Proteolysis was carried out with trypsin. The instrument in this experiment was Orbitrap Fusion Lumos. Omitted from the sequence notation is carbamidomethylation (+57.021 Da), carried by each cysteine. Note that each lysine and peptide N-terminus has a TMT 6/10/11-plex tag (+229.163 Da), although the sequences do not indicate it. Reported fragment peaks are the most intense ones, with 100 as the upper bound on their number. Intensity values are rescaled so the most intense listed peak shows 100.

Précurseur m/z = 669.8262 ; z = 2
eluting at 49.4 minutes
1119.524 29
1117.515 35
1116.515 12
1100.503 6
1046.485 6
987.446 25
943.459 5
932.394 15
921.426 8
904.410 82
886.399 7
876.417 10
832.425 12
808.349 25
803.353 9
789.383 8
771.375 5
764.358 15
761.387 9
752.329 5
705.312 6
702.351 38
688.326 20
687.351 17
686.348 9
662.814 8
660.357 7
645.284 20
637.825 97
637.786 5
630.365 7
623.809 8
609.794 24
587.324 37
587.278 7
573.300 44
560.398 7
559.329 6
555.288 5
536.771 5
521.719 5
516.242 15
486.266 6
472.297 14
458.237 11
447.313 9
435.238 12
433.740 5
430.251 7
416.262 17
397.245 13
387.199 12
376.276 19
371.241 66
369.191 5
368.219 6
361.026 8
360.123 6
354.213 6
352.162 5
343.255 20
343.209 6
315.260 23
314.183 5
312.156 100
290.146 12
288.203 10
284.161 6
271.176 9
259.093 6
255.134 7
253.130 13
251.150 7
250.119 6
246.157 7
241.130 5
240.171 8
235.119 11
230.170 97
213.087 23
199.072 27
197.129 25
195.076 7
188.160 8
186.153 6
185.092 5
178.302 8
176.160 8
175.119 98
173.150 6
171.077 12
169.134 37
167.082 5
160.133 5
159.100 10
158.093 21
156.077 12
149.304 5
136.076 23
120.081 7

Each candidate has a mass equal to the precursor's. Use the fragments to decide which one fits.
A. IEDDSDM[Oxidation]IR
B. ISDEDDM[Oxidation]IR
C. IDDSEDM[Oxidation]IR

The answer is A, IEDDSDM[Oxidation]IR.

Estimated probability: 99%
Interpreted peaks:
mz,ion
175.119,y1
637.825,prec-CH4SO²⁺
230.170,intact tag
904.410,b6
371.241,y3-CH4SO
573.300,y5-CH4SO
702.351,b4
587.324,b3
987.446,b7-CH4SO
315.260,a1
158.093,y1-NH3
343.255,b1
688.326,y6-CH4SO
932.394,y8-CH4SO
472.297,b2
435.238,y3
288.203,y2
876.417,a6
271.176,y2-NH3
803.353,y7-CH4SO
761.387,a5
789.383,b5
886.399,b6-H2O
486.266,y4-CH4SO
559.329,a3
752.329,y6
771.375,b5-H2O